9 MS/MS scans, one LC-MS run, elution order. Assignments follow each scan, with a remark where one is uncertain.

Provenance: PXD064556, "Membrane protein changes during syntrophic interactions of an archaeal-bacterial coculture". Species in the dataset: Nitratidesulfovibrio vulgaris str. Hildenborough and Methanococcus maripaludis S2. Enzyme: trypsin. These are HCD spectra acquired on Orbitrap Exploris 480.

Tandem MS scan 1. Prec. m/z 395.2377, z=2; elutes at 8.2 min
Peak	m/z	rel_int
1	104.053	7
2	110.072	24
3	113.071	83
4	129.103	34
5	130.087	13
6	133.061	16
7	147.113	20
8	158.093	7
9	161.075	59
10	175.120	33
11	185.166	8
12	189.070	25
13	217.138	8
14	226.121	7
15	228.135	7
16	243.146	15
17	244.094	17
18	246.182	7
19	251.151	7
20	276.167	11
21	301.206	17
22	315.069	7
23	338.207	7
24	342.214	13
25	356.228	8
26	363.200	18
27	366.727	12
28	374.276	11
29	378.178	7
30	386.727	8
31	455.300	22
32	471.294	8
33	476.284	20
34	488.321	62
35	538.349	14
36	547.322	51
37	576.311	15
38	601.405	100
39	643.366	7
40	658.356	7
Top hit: GMINKVK 0.99
Mods: none | Organism: Nitratidesulfovibrio vulgaris
Marked peaks: 147.113 y(1)+, 246.182 y(2)+, 374.276 y(3)+, 488.321 y(4)+, 601.405 y(5)+, 301.206 y(5)++, 366.727 y(6)++, 189.070 b(2)+, 643.366 b(6)+, 129.103 y(1)-H2O+, 130.087 y(1)-NH3+, 471.294 y(4)-NH3+, 161.075 a(2)+, 386.727 precursor-NH3++, 228.135 int. IN, 243.146 int. NK, 342.214 int. NKV, 356.228 int. INK, 455.300 int. INKV, 104.053 M immonium

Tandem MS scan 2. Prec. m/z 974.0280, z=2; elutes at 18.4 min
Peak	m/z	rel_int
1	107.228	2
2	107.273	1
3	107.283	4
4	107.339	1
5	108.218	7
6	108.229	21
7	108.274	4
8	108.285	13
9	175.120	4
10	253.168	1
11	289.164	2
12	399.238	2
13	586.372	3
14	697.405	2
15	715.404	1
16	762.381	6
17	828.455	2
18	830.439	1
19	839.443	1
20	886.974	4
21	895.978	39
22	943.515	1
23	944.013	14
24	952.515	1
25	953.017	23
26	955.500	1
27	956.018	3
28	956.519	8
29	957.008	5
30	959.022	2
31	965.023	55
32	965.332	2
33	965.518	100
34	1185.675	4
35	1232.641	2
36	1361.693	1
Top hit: LREYAEGISGREQLAVR 0.90
Mods: none
Marked peaks: 175.120 y(1)+, 586.372 y(5)+, 715.404 y(6)+, 1185.675 y(11)+, 839.443 y(15)++, 399.238 b(3)+, 762.381 b(6)+, 1232.641 b(11)+, 1361.693 b(12)+, 886.974 b(16)++, 697.405 y(6)-H2O+, 830.439 y(15)-H2O++, 253.168 b(2)-NH3+, 965.023 precursor-H2O++, 965.518 precursor-NH3++

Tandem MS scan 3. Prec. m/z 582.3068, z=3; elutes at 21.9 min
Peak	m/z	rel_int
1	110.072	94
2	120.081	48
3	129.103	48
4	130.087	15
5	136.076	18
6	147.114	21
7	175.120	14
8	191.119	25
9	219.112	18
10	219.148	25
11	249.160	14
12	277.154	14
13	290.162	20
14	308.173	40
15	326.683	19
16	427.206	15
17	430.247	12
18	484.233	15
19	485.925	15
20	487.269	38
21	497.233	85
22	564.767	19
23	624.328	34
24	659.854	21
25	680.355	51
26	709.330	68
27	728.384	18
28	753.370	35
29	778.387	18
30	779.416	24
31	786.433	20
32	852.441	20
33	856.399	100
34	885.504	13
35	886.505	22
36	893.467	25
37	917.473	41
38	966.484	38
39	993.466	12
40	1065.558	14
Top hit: AFAHGPVVNVEHGPWK 0.99
Mods: none | Organism: Nitratidesulfovibrio vulgaris
Marked peaks: 147.114 y(1)+, 430.247 y(3)+, 487.269 y(4)+, 624.328 y(5)+, 753.370 y(6)+, 852.441 y(7)+, 966.484 y(8)+, 1065.558 y(9)+, 659.854 y(12)++, 728.384 y(13)++, 485.925 y(13)+++, 219.112 b(2)+, 484.233 b(5)+, 680.355 b(7)+, 779.416 b(8)+, 893.467 b(9)+, 129.103 y(1)-H2O+, 130.087 y(1)-NH3+, 191.119 a(2)+, 110.072 H immonium, 120.081 F immonium

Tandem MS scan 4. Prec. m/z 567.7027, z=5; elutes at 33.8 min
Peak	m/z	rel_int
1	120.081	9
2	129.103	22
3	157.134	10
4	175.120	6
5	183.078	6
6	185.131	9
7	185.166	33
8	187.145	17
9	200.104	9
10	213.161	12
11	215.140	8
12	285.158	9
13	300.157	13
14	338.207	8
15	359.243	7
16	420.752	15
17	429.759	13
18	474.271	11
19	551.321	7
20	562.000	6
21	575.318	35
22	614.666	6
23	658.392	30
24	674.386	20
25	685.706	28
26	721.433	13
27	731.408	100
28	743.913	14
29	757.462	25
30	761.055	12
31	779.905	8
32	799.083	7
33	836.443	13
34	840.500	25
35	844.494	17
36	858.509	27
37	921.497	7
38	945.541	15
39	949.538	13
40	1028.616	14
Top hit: AQQIITDAKVYFEFDKFDLKAESK 0.60
Marked peaks: 338.207 y(6)++, 761.055 y(19)+++, 836.443 y(21)+++, 200.104 b(2)+, 129.103 y(1)-H2O+, 183.078 b(2)-NH3+, 120.081 F immonium
Looks chimeric with: SRTLSLVTLGVTDLAR/3 at m/z 568.01, with 175.120 y(1)+, 359.243 y(3)+, 474.271 y(4)+, 575.318 y(5)+, 658.392 b(6)+, 674.386 y(6)+, 731.408 y(7)+, 757.462 b(7)+, 844.494 y(8)+, 858.509 b(8)+, 945.541 y(9)+, 1028.616 b(10)+

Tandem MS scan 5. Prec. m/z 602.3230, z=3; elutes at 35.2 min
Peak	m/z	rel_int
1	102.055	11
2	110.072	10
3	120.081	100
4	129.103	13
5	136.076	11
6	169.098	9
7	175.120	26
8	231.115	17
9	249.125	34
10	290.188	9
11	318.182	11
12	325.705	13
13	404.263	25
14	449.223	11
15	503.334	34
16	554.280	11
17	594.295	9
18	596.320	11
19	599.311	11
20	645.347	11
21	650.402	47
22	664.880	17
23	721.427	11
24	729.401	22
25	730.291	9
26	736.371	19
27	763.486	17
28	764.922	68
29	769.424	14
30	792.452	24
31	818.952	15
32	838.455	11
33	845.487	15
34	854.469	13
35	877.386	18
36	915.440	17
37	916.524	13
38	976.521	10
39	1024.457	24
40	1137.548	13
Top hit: EFAEDRFFLFVTKR 0.99
Mods: none | Organism: Nitratidesulfovibrio vulgaris
Marked peaks: 175.120 y(1)+, 404.263 y(3)+, 503.334 y(4)+, 650.402 y(5)+, 325.705 y(5)++, 763.486 y(6)+, 664.880 y(10)++, 729.401 y(11)++, 764.922 y(12)++, 838.455 y(13)++, 877.386 b(7)-H2O+, 1024.457 b(8)-H2O+, 1137.548 b(9)-H2O+, 102.055 a(1)+, 249.125 a(2)+, 596.320 precursor-H2O+++, 120.081 F immonium

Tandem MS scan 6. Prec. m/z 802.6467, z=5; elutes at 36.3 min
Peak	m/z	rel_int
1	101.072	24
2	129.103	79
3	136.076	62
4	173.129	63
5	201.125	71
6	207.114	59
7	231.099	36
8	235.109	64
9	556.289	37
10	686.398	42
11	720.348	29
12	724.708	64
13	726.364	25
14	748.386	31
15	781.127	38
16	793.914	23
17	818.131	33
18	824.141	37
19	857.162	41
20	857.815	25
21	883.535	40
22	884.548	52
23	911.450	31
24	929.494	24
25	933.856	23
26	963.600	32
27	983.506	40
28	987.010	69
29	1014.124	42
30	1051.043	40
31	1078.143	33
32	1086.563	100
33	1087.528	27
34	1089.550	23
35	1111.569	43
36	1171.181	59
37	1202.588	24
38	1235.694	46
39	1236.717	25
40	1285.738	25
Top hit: SLVDKPEDVQVTEVEGEQTSVLELKVAKEDLGKVIGK 0.90
Mods: none | Organism: Nitratidesulfovibrio vulgaris
Marked peaks: 963.600 y(18)++, 1014.124 y(19)++, 1078.143 y(20)++, 1171.181 y(22)++, 781.127 y(22)+++, 1235.694 y(23)++, 824.141 y(23)+++, 857.162 y(24)+++, 933.856 y(26)+++, 201.125 b(2)+, 983.506 b(9)+, 1111.569 b(10)+, 556.289 b(10)++, 129.103 y(1)-H2O+, 173.129 a(2)+, 101.072 Q immonium

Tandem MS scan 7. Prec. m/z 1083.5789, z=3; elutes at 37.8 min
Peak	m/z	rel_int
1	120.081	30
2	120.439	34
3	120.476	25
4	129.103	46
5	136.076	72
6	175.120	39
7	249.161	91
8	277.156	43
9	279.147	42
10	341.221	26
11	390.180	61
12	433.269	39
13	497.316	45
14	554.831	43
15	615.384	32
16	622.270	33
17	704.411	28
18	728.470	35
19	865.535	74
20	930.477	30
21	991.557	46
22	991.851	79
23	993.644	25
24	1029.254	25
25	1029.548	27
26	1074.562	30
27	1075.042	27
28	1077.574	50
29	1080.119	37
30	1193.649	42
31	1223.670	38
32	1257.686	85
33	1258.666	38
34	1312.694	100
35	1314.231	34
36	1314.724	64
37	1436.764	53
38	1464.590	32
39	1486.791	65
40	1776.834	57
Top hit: YLTDEIQEVYRFQGVAIDDKHIEVIVR 0.90
Mods: none | Organism: Nitratidesulfovibrio vulgaris
Marked peaks: 175.120 y(1)+, 615.384 y(5)+, 728.470 y(6)+, 865.535 y(7)+, 433.269 y(7)++, 497.316 y(8)++, 554.831 y(9)++, 1223.670 y(10)+, 704.411 y(12)++, 1193.649 y(20)++, 1257.686 y(21)++, 1314.231 y(22)++, 1486.791 y(25)++, 277.156 b(2)+, 622.270 b(5)+, 249.161 a(2)+, 1077.574 precursor-H2O+++, 341.221 int. GVAI, 120.081 F immonium, 136.076 Y immonium, 1314.724 y(22)++ 13C

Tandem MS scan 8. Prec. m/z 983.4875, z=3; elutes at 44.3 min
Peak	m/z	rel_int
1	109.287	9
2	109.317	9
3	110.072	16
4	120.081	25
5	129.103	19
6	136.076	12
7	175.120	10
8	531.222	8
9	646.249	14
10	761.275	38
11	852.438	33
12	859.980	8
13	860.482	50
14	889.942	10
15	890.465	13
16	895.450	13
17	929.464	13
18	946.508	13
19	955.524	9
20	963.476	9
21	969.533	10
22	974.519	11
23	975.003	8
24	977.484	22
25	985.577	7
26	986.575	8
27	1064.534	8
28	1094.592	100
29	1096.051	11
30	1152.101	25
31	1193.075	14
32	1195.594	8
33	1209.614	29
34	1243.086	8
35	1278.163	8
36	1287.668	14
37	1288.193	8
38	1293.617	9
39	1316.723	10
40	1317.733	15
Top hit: YTEHDDPQALFAAMQESIRGELVATR 0.60
Marked peaks: 175.120 y(1)+, 946.508 y(17)++, 1094.592 y(20)++, 1152.101 y(21)++, 1209.614 y(22)++, 895.450 y(24)+++, 531.222 b(4)+, 646.249 b(5)+, 761.275 b(6)+, 1243.086 b(22)-H2O++, 977.484 precursor-H2O+++, 110.072 H immonium, 120.081 F immonium, 136.076 Y immonium

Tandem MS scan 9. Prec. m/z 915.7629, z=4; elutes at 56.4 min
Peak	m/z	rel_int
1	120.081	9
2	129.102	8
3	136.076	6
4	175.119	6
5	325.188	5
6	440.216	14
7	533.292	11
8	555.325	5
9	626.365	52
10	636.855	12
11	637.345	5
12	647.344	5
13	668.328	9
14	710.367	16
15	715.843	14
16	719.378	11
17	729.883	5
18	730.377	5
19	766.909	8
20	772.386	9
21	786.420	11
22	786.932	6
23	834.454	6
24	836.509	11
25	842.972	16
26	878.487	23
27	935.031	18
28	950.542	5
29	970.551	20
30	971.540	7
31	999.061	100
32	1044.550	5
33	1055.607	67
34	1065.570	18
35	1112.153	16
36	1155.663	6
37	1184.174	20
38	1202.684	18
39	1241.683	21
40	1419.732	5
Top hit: VRLDAAPLNDLDGSLIGAIALIADLTVIREQEER 0.99
Mods: none | Organism: Nitratidesulfovibrio vulgaris
Marked peaks: 175.119 y(1)+, 636.855 y(10)++, 729.883 y(12)++, 786.420 y(13)++, 842.972 y(14)++, 878.487 y(15)++, 935.031 y(16)++, 970.551 y(17)++, 999.061 y(18)++, 1055.607 y(19)++, 1112.153 y(20)++, 1155.663 y(21)++, 1184.174 y(22)++, 1241.683 y(23)++, 555.325 b(5)+, 626.365 b(6)+, 836.509 b(8)+, 950.542 b(9)+, 1065.570 b(10)+, 533.292 b(10)++, 647.344 b(12)++, 719.378 b(14)++, 834.454 y(14)-NH3++, 120.081 b(2)-NH3++, 1419.732 b(14)-H2O+, 710.367 b(14)-H2O++, 766.909 b(15)-H2O++, 325.188 int. PLN, 440.216 int. PLND, 668.328 int. PLNDLD